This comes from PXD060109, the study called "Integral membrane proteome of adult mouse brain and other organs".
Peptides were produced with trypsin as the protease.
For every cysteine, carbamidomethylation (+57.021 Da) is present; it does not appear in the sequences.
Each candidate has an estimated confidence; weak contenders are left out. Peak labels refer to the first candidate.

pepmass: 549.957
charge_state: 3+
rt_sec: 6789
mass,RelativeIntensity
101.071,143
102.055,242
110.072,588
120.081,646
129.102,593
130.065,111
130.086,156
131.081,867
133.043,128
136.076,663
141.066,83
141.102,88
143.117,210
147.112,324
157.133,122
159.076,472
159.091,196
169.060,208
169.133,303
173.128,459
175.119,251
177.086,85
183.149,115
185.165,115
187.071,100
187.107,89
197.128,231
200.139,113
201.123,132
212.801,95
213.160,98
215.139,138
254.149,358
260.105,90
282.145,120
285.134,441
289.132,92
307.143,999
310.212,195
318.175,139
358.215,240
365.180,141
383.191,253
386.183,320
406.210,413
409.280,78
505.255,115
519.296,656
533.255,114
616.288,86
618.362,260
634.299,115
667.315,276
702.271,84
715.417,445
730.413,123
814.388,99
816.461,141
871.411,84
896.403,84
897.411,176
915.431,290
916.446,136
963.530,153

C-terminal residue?
Lysine, symbol K.

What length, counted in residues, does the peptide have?
It has 14 residues.

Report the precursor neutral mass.
Take the m/z, subtract 1.00728, multiply what remains by 3, and you get 1646.849 Da.

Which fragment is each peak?
102.055 a1, 110.072 immonium H, 120.081 immonium F, 129.102 y1-18, 130.086 y1-17, 133.043 immonium C(cam), 147.112 y1, 159.076 a2, 169.060 b2-18, 169.133 int(PV-28), 185.165 int(VL-28), 187.071 b2, 197.128 int(PV), 213.160 int(VL), 215.139 int(IT), 260.105 int(VC), 282.145 b3-18, 285.134 int(FH), 289.132 y2-18, 307.143 y2, 310.212 int(PVL), 358.215 y6^2, 383.191 b4-18, 386.183 int(TFH), 406.210 y3, 409.280 int(PVLV), 519.296 y4, 618.362 y5, 667.315 b6-18, 715.417 y6, 814.388 b7-18, 816.461 y7, 915.431 b8-18, 963.530 y8

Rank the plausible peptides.
EGITFHFTPVLVCK (confident)